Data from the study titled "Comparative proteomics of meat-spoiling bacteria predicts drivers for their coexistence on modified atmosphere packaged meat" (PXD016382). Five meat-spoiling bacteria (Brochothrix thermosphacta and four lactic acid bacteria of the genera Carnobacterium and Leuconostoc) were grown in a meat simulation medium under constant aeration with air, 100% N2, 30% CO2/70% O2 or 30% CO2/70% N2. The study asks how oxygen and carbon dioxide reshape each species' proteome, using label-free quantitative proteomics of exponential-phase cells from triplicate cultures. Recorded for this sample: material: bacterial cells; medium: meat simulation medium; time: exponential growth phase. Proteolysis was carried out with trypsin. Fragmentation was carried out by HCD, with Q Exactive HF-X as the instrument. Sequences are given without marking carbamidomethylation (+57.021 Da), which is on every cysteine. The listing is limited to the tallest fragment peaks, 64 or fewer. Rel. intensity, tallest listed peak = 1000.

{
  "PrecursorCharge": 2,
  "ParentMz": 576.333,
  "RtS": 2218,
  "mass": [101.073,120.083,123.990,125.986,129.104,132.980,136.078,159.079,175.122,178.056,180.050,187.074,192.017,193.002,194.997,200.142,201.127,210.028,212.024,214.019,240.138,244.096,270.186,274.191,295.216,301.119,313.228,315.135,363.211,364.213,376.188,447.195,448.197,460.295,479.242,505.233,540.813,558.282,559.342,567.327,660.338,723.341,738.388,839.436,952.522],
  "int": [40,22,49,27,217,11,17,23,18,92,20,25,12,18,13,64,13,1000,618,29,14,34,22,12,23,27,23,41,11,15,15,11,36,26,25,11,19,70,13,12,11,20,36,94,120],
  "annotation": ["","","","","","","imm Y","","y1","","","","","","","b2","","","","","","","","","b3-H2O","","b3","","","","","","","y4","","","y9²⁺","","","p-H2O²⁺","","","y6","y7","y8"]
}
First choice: AKLTYDALTR
Estimated probability: 99%
Monoisotopic mass: 1150.6346 Da; Bond coverage: 6 of 9; Source protein: Formate--tetrahydrofolate ligase (fhs, A0A2X0RNJ5); Organism: Brochothrix thermosphacta; Observed mass: 1150.651 Da; Order taken from the database: Y5-D6, A7-T9